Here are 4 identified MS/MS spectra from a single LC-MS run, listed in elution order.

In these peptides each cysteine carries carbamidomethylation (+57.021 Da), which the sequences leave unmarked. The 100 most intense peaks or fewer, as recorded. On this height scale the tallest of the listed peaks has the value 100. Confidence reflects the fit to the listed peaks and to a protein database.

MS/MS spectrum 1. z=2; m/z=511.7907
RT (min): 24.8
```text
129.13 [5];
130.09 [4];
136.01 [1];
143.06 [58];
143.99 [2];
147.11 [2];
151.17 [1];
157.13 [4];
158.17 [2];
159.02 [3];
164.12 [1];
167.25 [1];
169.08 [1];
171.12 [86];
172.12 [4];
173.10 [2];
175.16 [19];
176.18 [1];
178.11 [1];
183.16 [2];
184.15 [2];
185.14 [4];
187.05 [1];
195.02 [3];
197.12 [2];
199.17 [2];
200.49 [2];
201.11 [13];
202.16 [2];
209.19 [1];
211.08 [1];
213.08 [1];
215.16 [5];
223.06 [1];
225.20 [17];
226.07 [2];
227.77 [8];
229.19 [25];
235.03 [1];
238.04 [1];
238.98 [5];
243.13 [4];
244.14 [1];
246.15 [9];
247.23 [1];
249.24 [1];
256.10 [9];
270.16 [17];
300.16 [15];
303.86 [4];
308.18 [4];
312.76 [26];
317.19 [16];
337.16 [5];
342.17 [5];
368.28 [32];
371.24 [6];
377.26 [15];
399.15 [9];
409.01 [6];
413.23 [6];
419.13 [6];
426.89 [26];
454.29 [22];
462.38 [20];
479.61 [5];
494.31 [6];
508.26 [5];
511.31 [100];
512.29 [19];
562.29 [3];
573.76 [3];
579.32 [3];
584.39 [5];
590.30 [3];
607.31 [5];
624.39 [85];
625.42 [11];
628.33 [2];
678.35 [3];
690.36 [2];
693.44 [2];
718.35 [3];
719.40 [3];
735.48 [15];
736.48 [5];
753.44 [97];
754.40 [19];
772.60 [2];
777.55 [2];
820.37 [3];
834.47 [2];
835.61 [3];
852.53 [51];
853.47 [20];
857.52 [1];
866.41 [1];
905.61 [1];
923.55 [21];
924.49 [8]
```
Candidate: VAVELGHAAR, 99%
Matched peaks:
175.16 → y1
246.15 → y2
317.19 → y3
454.29 → y4
256.10 → y5++
624.39 → y6
312.76 → y6++
753.44 → y7
377.26 → y7++
852.53 → y8
426.89 → y8++
923.55 → y9
462.38 → y9++
171.12 → b2
270.16 → b3
399.15 → b4
777.55 → b8
157.13 → y1-H2O
229.19 → y2-NH3
300.16 → y3-NH3
735.48 → y7-H2O
368.28 → y7-H2O++
834.47 → y8-H2O
143.06 → a2
371.24 → a4
625.42 → y6 13C
754.40 → y7 13C
853.47 → y8 13C
924.49 → y9 13C

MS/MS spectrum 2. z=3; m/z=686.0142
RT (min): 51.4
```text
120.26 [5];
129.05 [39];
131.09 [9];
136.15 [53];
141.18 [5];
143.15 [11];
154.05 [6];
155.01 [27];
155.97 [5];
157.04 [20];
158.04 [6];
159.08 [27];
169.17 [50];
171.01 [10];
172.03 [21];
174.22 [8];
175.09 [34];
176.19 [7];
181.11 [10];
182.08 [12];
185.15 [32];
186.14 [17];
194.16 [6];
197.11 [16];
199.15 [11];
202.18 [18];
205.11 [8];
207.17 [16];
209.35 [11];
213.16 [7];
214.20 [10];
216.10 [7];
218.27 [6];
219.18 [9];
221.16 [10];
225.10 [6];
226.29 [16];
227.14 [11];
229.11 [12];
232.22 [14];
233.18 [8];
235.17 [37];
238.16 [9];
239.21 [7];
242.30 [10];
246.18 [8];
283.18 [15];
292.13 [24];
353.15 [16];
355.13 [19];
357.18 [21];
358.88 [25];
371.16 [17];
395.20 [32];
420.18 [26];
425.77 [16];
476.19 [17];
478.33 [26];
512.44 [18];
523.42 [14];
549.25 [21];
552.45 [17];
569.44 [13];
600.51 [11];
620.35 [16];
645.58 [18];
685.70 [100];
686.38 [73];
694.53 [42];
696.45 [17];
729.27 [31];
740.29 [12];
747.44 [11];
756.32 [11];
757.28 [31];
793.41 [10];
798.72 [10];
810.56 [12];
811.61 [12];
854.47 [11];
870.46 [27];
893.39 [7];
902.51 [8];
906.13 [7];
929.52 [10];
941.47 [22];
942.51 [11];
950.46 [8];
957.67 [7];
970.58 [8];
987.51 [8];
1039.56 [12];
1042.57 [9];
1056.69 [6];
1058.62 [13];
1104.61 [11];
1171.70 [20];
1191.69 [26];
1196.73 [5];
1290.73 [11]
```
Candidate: QAPVSSVPVSYMQEQHLR, 90%
Matched peaks:
175.09 → y1
213.16 → y3++
810.56 → y6
941.47 → y7
1104.61 → y8
1191.69 → y9
1290.73 → y10
645.58 → y10++
694.53 → y11++
157.04 → y1-H2O
793.41 → y6-NH3
182.08 → b2-H2O
172.03 → a2
136.15 → imm. Y
942.51 → y7 13C

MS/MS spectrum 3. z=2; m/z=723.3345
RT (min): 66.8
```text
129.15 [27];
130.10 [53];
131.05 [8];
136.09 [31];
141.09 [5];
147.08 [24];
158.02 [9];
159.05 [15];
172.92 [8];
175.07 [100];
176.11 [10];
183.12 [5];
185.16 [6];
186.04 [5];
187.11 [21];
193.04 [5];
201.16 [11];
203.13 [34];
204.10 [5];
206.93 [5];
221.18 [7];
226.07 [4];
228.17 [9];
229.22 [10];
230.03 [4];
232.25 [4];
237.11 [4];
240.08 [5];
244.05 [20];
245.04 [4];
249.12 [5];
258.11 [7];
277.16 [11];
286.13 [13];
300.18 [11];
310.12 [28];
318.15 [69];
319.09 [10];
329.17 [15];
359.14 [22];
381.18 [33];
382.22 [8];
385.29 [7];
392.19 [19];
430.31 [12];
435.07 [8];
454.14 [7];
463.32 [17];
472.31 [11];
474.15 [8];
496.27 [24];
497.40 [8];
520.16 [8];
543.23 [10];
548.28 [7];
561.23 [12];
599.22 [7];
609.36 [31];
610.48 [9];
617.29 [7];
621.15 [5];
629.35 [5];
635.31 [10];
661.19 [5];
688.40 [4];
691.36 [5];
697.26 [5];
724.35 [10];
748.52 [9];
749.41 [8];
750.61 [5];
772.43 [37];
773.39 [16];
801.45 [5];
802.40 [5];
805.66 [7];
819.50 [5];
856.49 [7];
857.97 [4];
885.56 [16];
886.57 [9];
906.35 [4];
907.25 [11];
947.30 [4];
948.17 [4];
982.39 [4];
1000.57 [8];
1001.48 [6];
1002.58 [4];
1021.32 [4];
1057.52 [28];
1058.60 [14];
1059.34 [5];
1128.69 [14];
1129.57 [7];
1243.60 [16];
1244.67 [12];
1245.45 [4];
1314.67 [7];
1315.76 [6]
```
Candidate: MADAGDIYLDAYK, 99%
Matched peaks:
147.08 → y1
310.12 → y2
381.18 → y3
496.27 → y4
609.36 → y5
772.43 → y6
885.56 → y7
1000.57 → y8
1057.52 → y9
1128.69 → y10
1243.60 → y11
1314.67 → y12
203.13 → b2
318.15 → b3
561.23 → b6
129.15 → y1-H2O
130.10 → y1-NH3
185.16 → b2-H2O
300.18 → b3-H2O
543.23 → b6-H2O
819.50 → b8-H2O
175.07 → a2
136.09 → imm. Y
382.22 → y3 13C
497.40 → y4 13C
610.48 → y5 13C
773.39 → y6 13C
886.57 → y7 13C
1001.48 → y8 13C
1058.60 → y9 13C
1129.57 → y10 13C
1244.67 → y11 13C
1315.76 → y12 13C

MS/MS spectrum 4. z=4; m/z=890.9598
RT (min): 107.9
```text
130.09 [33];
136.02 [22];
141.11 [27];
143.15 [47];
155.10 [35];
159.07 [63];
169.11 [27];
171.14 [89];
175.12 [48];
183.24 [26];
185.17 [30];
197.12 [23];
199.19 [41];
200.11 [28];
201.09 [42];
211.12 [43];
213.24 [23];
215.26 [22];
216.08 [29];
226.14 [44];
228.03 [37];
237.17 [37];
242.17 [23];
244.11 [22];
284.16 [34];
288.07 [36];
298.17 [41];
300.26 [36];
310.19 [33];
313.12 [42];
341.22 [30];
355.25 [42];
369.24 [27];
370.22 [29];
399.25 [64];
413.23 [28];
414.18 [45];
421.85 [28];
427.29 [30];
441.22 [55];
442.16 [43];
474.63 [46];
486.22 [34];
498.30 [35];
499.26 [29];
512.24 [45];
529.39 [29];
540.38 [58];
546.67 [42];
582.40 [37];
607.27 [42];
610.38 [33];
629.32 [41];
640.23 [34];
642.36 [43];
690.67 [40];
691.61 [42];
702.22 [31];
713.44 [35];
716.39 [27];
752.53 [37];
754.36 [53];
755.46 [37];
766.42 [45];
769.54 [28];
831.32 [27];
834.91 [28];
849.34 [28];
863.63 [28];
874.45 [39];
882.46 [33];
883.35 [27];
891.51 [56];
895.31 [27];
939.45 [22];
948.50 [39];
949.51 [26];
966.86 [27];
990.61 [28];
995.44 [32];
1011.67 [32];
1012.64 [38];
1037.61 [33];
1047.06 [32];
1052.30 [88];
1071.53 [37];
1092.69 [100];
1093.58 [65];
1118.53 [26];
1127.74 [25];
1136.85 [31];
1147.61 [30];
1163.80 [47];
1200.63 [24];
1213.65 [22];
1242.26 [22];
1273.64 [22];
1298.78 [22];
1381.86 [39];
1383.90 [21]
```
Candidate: GLPDGEFFGVVVQLPGASGAVVDWAPLIEQAHER, 90%
Matched peaks:
175.12 → y1
441.22 → y3
512.24 → y4
640.23 → y5
882.46 → y7
995.44 → y8
1092.69 → y9
939.45 → y17++
1052.30 → y20++
171.14 → b2
716.39 → b7
1118.53 → b11
990.61 → b21-H2O++
143.15 → a2
159.07 → imm. W
1093.58 → y9 13C

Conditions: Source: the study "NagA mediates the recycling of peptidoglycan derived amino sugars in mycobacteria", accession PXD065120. Organism of origin: Mycolicibacterium smegmatis. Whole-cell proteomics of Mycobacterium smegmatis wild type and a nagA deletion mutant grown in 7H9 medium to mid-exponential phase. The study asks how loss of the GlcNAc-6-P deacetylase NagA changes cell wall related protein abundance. Recorded for this sample: material: whole cells; medium: Middlebrook 7H9; time: mid-exponential phase (OD600 0.8); genotype: wild type. Digest: trypsin. Acquired on Orbitrap Fusion. Low-resolution MS/MS; allow 0.5 m/z on fragment masses.